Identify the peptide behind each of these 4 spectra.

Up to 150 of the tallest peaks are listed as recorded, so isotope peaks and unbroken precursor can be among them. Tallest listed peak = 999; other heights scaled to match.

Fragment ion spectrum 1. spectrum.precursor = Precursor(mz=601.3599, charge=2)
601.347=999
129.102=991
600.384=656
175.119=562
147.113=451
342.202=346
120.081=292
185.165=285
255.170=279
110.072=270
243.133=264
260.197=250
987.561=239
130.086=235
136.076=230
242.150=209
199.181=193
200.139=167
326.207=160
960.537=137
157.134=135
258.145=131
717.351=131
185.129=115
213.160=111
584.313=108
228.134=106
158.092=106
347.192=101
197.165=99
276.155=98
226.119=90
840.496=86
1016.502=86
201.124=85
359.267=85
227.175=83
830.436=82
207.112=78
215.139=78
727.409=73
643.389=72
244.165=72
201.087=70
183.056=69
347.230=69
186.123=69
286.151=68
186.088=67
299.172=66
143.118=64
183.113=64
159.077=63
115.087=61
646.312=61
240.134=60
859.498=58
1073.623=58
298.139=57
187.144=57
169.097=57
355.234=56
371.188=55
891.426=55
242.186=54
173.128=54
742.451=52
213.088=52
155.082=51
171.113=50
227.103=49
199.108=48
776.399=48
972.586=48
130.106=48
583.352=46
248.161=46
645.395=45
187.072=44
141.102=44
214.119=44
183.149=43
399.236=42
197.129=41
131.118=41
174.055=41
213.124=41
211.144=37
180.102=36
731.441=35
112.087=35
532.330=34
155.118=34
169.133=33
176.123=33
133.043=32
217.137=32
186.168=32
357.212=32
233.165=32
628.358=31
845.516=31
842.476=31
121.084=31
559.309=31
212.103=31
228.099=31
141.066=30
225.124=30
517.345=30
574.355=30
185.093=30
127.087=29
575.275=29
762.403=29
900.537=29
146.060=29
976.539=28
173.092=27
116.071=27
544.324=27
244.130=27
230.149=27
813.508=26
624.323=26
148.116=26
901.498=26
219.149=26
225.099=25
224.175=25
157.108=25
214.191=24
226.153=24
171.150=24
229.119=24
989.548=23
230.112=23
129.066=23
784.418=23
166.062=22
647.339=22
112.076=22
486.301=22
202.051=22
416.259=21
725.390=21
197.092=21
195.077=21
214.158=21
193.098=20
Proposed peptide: KIDSLANLSLK
Probability: 90%
Monoisotopic mass: 1200.7078 Da
Order not shown by the fragments: S4-L5, N7-L8
Fragment assignments: 129.102 is y1-18; 130.086 is y1-17; 130.106 is y1-18 M+1; 147.113 is y1; 148.116 is y1 M+1; 214.191 is a2; 224.175 is b2-18; 242.186 is b2; 260.197 is y2; 347.230 is y3; 357.212 is b3; 574.355 is y5; 628.358 is b6; 645.395 is y6; 725.390 is b7-17; 845.516 is y8; 960.537 is y9; 1073.623 is y10

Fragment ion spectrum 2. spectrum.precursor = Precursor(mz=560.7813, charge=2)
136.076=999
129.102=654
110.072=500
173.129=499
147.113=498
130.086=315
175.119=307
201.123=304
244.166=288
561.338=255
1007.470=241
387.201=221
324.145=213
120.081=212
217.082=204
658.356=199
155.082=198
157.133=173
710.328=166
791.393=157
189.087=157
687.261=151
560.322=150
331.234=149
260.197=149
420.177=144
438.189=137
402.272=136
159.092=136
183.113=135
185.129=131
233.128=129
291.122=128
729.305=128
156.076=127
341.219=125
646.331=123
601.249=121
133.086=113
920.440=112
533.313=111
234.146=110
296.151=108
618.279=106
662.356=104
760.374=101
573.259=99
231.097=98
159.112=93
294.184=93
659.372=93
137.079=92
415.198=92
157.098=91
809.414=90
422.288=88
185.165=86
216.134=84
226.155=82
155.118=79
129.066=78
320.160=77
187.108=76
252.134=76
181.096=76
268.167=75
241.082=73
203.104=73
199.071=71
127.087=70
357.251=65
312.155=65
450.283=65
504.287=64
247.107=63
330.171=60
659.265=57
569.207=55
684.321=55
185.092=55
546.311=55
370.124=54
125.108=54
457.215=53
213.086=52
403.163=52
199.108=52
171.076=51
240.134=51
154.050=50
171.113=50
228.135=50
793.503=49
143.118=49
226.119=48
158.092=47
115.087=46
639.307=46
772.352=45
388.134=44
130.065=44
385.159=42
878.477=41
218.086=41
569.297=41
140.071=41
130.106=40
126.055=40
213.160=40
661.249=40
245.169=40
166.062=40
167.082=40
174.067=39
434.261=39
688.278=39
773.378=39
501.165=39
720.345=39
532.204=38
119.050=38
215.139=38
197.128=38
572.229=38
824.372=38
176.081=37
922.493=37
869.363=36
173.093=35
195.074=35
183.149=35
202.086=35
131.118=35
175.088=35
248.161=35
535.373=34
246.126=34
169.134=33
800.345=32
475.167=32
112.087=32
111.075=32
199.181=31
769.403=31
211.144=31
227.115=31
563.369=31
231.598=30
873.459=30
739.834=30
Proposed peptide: LSEEEMAAIK
Probability: 99%
Monoisotopic mass: 1119.5482 Da
Order not shown by the fragments: none
Fragment assignments: 129.102 is y1-18; 130.086 is y1-17; 130.106 is y1-18 M+1; 147.113 is y1; 173.129 is a2; 183.113 is b2-18; 201.123 is b2; 260.197 is y2; 312.155 is b3-18; 331.234 is y3; 370.124 is internal EEE-18; 387.201 is y7-18^2; 388.134 is internal EEE; 402.272 is y4; 403.163 is internal EMAA; 475.167 is internal SEEE; 533.313 is y5; 662.356 is y6; 773.378 is y7-18; 791.393 is y7; 920.440 is y8; 1007.470 is y9

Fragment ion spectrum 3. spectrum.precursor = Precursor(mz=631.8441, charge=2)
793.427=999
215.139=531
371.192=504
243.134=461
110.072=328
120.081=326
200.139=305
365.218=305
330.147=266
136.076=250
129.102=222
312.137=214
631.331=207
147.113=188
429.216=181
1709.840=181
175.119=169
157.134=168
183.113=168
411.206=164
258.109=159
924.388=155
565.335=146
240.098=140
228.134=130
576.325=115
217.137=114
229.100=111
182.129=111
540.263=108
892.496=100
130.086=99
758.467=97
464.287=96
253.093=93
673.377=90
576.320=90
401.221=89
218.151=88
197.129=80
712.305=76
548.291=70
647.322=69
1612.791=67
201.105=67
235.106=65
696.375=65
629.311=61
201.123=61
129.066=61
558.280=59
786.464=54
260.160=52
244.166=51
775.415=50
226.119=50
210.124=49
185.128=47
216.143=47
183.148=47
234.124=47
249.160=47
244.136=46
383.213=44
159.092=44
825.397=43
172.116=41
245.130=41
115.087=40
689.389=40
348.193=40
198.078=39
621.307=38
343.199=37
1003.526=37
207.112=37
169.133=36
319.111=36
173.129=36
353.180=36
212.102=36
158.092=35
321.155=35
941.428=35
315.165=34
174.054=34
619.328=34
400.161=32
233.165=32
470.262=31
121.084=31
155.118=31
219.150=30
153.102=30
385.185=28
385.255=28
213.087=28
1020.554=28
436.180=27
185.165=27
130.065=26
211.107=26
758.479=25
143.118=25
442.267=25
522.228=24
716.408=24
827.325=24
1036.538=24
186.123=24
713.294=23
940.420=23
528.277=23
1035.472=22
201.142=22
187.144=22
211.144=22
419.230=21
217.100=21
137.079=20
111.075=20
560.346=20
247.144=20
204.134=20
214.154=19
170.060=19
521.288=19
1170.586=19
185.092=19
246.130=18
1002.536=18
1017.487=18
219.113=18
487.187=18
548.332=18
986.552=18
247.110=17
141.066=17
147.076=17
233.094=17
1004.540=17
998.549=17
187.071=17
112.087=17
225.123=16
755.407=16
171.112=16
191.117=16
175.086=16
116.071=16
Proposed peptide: LEQVPMTVFAK
Probability: 99%
Monoisotopic mass: 1261.6740 Da
Order not shown by the fragments: L1-E2
Fragment assignments: 120.081 is imm(F); 121.084 is imm(F) M+1; 129.102 is y1-18; 130.086 is y1-17; 147.113 is y1; 200.139 is y2-18; 201.123 is y2-17; 201.142 is y2-18 M+1; 215.139 is a2; 216.143 is a2 M+1; 218.151 is y2; 225.123 is b2-18; 243.134 is b2; 244.136 is b2 M+1; 312.137 is internal PMT-18; 330.147 is internal PMT; 343.199 is a3; 348.193 is y3-17; 353.180 is b3-18; 365.218 is y3; 371.192 is b3; 419.230 is internal TVFA; 429.216 is internal VPMT; 442.267 is a4; 464.287 is y4; 470.262 is b4; 565.335 is y5; 647.322 is internal PMTVFA; 696.375 is y6; 775.415 is y7-18; 793.427 is y7; 892.496 is y8; 1002.536 is y9-18; 1003.526 is y9-17; 1020.554 is y9

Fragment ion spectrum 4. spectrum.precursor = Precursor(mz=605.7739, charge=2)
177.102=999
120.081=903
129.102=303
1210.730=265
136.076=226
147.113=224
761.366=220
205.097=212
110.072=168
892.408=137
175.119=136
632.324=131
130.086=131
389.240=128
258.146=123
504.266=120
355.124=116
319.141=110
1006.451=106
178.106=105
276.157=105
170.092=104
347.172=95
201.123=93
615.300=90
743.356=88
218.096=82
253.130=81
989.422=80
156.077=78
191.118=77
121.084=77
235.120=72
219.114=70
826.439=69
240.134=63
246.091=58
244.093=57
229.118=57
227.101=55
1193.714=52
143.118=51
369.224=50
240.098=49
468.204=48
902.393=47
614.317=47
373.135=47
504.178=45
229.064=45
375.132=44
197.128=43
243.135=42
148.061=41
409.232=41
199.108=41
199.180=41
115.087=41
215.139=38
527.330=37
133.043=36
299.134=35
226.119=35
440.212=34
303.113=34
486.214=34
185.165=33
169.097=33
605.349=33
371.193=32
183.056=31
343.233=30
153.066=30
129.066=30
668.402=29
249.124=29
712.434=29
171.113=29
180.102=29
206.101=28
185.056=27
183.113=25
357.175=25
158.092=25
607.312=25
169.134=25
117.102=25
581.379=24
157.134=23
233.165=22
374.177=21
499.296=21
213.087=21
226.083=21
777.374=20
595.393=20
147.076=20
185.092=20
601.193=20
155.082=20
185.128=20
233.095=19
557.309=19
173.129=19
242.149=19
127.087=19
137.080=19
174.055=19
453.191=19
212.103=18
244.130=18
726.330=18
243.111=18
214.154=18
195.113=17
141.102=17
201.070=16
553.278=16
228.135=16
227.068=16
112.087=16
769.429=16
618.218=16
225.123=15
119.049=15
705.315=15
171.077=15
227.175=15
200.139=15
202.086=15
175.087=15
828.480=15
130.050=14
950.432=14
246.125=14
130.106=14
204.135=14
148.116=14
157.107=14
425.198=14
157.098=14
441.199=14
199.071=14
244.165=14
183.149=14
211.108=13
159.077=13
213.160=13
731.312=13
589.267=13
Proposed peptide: GFNMEQDLEK
Probability: 99%
Monoisotopic mass: 1209.5336 Da
Order not shown by the fragments: G1-F2
Fragment assignments: 120.081 is imm(F); 121.084 is imm(F) M+1; 129.102 is y1-18; 130.086 is y1-17; 130.106 is y1-18 M+1; 147.113 is y1; 148.116 is y1 M+1; 177.102 is a2; 178.106 is a2 M+1; 201.123 is internal DL-28; 205.097 is b2; 206.101 is b2 M+1; 215.139 is internal LE-28; 218.096 is internal NM-28; 225.123 is internal LE-18; 229.118 is internal DL; 243.135 is internal LE; 244.093 is internal QD; 246.091 is internal NM; 258.146 is y2-18; 276.157 is y2; 319.141 is b3; 355.124 is internal EQD-18; 357.175 is internal QDL; 373.135 is internal EQD; 375.132 is internal NME; 389.240 is y3; 504.178 is internal MEQD; 504.266 is y4; 614.317 is y5-18; 615.300 is y5-17; 632.324 is y5; 743.356 is y6-18; 761.366 is y6; 892.408 is y7; 989.422 is y8-17; 1006.451 is y8

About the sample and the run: The study's record names Spodoptera frugiperda and Trichoplusia ni. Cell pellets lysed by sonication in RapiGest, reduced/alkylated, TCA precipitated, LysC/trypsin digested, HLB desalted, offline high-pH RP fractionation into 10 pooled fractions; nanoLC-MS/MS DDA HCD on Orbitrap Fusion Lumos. The sample was digested using trypsin. Multiply charged fragments may be listed at their singly charged m/z, since the data were charge-deconvoluted.